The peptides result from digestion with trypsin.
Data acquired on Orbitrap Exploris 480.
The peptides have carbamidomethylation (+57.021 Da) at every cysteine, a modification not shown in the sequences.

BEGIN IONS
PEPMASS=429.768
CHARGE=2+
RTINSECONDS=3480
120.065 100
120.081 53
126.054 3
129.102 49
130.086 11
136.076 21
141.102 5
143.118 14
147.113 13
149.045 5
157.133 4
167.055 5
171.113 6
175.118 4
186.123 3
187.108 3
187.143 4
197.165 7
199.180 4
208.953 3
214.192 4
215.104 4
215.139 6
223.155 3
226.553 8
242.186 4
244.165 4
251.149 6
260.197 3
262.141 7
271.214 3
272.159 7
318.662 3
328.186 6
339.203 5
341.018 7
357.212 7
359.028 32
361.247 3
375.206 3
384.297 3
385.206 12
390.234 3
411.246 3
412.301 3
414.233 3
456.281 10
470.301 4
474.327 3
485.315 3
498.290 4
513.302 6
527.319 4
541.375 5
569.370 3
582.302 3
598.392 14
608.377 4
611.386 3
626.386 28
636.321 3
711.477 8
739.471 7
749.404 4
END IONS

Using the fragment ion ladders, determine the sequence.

The precursor is at m/z 429.768, its charge is 2+, and its neutral mass is 857.521 Da.

b ladder, starting at 1.007 for a proton, read from the N-terminus:
b2 242.186: +241.179 = perhaps K + L/I (order unknown)
b3 357.212: +115.026 = D
b4 456.281: +99.069 = V
b5 569.370: +113.089 = L/I
b6 626.386: +57.016 = G
b7 739.471: +113.085 = L/I
End of the b ladder to MH+ - H2O: 101.05 = T

So far the sequence reads [241.179]DVLGLT, with masses in place of the unread parts. Each L may be isoleucine.

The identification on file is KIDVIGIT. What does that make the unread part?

The gap of 241.179 is KI, calculated 241.179.
Peptide mass: 857.522 Da (calculated).

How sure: 98%
Fragment matches:
y1: 120.065
a2: 214.192
y2-H2O: 215.139
b2: 242.186
y3-H2O: 272.159
int(IDV): 328.186
b3-H2O: 339.203
b3: 357.212
int(DVIG): 385.206
b4: 456.281
b5: 569.370
a6: 598.392
b6-H2O: 608.377
b6: 626.386
a7: 711.477
b7: 739.471